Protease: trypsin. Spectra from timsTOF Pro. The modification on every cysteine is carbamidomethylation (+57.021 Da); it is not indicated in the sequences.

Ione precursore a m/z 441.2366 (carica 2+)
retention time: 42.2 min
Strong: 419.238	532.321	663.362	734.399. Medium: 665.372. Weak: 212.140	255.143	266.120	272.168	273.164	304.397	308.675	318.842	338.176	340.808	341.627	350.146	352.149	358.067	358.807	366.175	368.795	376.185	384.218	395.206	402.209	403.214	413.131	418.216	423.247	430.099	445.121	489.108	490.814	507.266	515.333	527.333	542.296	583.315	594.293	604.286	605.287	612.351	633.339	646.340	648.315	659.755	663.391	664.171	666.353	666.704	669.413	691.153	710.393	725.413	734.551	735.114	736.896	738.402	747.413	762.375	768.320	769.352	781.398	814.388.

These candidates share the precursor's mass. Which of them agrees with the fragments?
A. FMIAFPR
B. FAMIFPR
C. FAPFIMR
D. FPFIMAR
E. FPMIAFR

B; FAMIFPR. b and y ions with a match: 3 for A, 5 for B, 3 for C, 1 for D and 1 for E.

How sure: near certain
Peak identities:
- y2-NH3, 255.143
- y2, 272.168
- y3-NH3, 402.209
- y3, 419.238
- y4, 532.321
- y5-NH3, 646.340
- y5, 663.362
- y6, 734.399